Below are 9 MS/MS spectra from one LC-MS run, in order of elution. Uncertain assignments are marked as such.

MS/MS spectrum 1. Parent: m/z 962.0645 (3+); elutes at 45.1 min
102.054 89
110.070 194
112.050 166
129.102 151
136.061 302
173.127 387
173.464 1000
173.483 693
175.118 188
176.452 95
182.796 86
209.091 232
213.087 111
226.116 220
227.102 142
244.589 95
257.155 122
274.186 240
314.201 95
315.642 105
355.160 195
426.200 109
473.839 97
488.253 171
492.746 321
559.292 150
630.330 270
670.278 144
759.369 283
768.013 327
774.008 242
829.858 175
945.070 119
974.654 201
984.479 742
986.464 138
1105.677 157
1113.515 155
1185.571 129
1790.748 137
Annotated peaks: 175.118 -> y1, 488.253 -> y5, 559.292 -> y6, 630.330 -> y7, 759.369 -> y8, 984.479 -> y10, 492.746 -> y10^2, 1113.515 -> y11, 227.102 -> b2-H2O, 355.160 -> EPQ internal, 102.054 -> imm(E)
Candidates, best first:
1) (ac)-TTES(ph)GSDSESKPDQEAEPQEAAGAQGR [20%]
2) (ac)-TTESGSDSES(ph)KPDQEAEPQEAAGAQGR [20%]
3) (ac)-TTESGS(ph)DSESKPDQEAEPQEAAGAQGR [15%]
4) (ac)-TT(ph)ESGSDSESKPDQEAEPQEAAGAQGR [15%]
Localization is not certain.

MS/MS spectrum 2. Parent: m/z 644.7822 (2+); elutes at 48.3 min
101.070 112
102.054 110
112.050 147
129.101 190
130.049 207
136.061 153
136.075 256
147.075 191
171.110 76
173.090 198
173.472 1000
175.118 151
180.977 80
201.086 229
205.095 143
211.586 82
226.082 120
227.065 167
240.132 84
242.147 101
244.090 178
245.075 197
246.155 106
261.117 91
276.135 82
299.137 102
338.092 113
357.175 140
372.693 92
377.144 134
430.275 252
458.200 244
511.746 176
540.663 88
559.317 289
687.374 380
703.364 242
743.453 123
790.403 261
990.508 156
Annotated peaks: 175.118 -> y1, 246.155 -> y2, 430.275 -> y4, 559.317 -> y5, 687.374 -> y6, 201.086 -> b2, 102.054 -> a1, 173.090 -> a2, 101.070 -> imm(Q), 136.075 -> imm(Y)
Candidates, best first:
1) EAAS(ph)YQEALAR [95%]

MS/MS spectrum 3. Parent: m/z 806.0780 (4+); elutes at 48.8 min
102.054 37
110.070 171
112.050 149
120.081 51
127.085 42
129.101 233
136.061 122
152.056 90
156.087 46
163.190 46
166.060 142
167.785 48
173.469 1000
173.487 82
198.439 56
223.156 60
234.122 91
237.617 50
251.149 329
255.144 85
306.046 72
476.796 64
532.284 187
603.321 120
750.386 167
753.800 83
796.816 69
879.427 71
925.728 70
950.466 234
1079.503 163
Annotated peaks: 532.284 -> y4, 603.321 -> y5, 750.386 -> y6, 879.427 -> y7, 950.466 -> y8, 1079.503 -> y9, 251.149 -> b2, 255.144 -> y2-NH3, 223.156 -> a2, 102.054 -> imm(E), 110.070 -> imm(H), 120.081 -> imm(F)
Candidates, best first:
1) LHHYDERS(ph)DGESDS(ph)PEKEAEFAPYPR [30%]
2) LHHYDERSDGES(ph)DS(ph)PEKEAEFAPYPR [30%]
3) LHHYDERS(ph)DGES(ph)DSPEKEAEFAPYPR [10%]
4) LHHY(ph)DERSDGESDS(ph)PEKEAEFAPYPR [10%]
Localization is not certain.

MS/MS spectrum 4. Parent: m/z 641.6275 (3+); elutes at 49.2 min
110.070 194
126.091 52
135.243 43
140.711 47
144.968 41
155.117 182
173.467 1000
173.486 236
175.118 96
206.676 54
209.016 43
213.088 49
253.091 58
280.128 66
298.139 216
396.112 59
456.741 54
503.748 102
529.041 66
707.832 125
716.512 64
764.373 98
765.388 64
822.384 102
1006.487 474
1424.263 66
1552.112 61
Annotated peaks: 175.118 -> y1, 1006.487 -> y8, 503.748 -> y8^2, 707.832 -> y12^2, 764.373 -> y13^2, 396.112 -> b3, 298.139 -> b3-H3PO4, 253.091 -> a2, 110.070 -> imm(H)
Candidates, best first:
1) S(ph)LDIAEAHPQFSKEDR [90%]

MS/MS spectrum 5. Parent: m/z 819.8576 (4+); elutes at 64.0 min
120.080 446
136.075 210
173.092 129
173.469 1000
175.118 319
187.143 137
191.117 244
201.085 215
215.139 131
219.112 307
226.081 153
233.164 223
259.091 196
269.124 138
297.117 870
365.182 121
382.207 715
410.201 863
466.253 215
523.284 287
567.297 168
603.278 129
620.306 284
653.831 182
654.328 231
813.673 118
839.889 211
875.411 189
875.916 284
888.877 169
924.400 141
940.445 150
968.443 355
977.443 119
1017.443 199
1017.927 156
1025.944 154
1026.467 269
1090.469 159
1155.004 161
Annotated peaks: 175.118 -> y1, 466.253 -> y4, 567.297 -> y5, 888.877 -> y15^2, 924.400 -> y16^2, 226.081 -> b2, 297.117 -> b3, 410.201 -> b4, 523.284 -> b5, 653.831 -> y11-H3PO4^2, 839.889 -> y15-H3PO4^2, 875.411 -> y16-H3PO4^2, 968.443 -> y18-H3PO4^2, 1090.469 -> y20-H3PO4^2, 1155.004 -> y21-H3PO4^2, 269.124 -> a3, 382.207 -> a4, 173.092 -> AE-CO internal, 191.117 -> FA-CO internal, 201.085 -> AE internal, 219.112 -> FA internal, 259.091 -> EE internal, 120.080 -> imm(F), 654.328 -> y11-H3PO4^2 isotope, 875.916 -> y16-H3PO4^2 isotope
Candidates, best first:
1) (pyro)-QNALLFAEEEDGEAGAEDKRS(ph)QEETPGHR [90%]
2) (pyro)-QNALLFAEEEDGEAGAEDKRSQEET(ph)PGHR [10%]
Localization is not certain.

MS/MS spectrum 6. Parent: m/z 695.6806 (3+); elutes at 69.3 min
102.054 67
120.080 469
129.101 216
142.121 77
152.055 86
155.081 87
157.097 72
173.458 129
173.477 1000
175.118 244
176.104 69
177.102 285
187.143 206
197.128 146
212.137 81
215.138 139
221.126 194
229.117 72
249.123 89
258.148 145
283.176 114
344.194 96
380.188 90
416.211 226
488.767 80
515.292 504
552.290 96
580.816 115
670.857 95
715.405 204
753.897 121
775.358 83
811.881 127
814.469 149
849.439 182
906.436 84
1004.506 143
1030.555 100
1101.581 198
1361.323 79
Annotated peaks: 175.118 -> y1, 515.292 -> y4, 258.148 -> y4^2, 715.405 -> y6, 814.469 -> y7, 1030.555 -> y9, 1101.581 -> y10, 811.881 -> y15^2, 215.138 -> b2, 670.857 -> y13-H3PO4^2, 197.128 -> b2-H2O, 344.194 -> b3-H2O, 187.143 -> a2, 221.126 -> TF-CO internal, 229.117 -> EV internal, 249.123 -> TF internal, 102.054 -> imm(E), 120.080 -> imm(F)
Candidates, best first:
1) ITFTPSS(ph)GIASEVTVPKDR [90%]
2) ITFTPS(ph)SGIASEVTVPKDR [5%]
Localization is not certain.

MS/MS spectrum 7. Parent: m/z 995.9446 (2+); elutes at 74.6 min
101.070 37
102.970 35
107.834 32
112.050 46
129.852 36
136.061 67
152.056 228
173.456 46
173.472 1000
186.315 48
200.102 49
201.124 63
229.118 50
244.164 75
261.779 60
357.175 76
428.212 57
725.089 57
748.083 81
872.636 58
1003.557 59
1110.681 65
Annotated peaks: 244.164 -> y2, 229.118 -> b2, 357.175 -> b3, 428.212 -> b4, 201.124 -> a2, 101.070 -> imm(Q)
Candidates, best first:
1) VEQALS(ph)EVASSLQSS(ph)APK [10%]
2) VEQALS(ph)EVASSLQS(ph)SAPK [5%]
3) VEQALSEVASSLQS(ph)S(ph)APK [5%]
4) VEQALSEVAS(ph)SLQSS(ph)APK [5%]
Localization is not certain.

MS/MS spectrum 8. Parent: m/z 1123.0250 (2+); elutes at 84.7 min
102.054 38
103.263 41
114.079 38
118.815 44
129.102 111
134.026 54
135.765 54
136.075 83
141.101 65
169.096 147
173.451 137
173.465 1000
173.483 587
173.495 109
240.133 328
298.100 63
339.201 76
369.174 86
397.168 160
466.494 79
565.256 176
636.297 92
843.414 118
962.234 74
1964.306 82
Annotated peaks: 843.414 -> y9, 298.100 -> b3, 397.168 -> b4, 565.256 -> b6, 636.297 -> b7, 129.102 -> y1-H2O, 369.174 -> a4, 102.054 -> imm(E)
Candidates, best first:
1) (pyro)-QADVPAAVTAAAATT(ph)PAAEDAAAK [45%]
2) (pyro)-QADVPAAVTAAAAT(ph)TPAAEDAAAK [10%]
Localization is not certain.

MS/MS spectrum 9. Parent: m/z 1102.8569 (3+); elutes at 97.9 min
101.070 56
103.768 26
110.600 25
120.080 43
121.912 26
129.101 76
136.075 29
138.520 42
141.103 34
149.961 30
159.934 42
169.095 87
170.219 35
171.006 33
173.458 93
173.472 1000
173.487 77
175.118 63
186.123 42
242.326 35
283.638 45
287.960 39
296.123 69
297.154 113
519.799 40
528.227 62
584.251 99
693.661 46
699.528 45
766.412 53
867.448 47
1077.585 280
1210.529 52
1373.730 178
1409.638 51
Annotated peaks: 175.118 -> y1, 867.448 -> y7, 1077.585 -> y9, 1373.730 -> y12, 584.251 -> b5, 297.154 -> PAQ internal, 528.227 -> PESVD internal, 101.070 -> imm(Q), 120.080 -> imm(F)
Candidates, best first:
1) IPEDEIWQS(ph)EPESVDVPAQPITTTFLER [30%]
2) IPEDEIWQSEPES(ph)VDVPAQPITTTFLER [30%]
Localization is not certain.

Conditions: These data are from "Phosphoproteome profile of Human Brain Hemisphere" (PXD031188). Sample source (organism): Homo sapiens. Phosphoproteome map of neuroanatomical regions of the human brain, comparing left and right hemispheres and regions. Tissue from each region and hemisphere was phospho-enriched and analysed by label-free LC-MS/MS. Conditions of this sample: material: brain, frontal cortex; hemisphere: left; extract: TiO2 phosphopeptide enrichment. Protease used: trypsin. Instrument: Orbitrap Fusion; fragmentation: HCD.